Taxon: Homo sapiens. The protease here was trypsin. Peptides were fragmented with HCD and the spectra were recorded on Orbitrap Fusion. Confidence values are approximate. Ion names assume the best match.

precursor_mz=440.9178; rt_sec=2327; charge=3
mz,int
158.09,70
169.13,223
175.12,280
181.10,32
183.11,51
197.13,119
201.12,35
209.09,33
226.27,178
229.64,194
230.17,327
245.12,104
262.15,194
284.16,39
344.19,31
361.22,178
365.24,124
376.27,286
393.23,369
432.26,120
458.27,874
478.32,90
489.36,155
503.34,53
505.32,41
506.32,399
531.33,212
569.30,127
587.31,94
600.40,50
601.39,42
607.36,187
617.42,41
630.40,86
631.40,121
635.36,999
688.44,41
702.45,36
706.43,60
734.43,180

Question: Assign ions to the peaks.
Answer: 158.09 y(1)-NH3, 169.13 internal PV-CO, 175.12 y(1), 197.13 internal PV, 229.64 y(4)^2, 230.17 tag ion, 245.12 y(2)-NH3, 262.15 y(2), 284.16 internal PVS, 344.19 y(3)-NH3, 361.22 y(3), 365.24 a(1), 393.23 b(1), 458.27 y(4), 478.32 a(2), 506.32 b(2), 569.30 y(5)-H2O, 587.31 y(5), 607.36 a(3), 635.36 b(3), 706.43 a(4), 734.43 b(4)

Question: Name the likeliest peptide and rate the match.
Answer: (+229.16)-YLEVEPVSR
Confidence: almost certain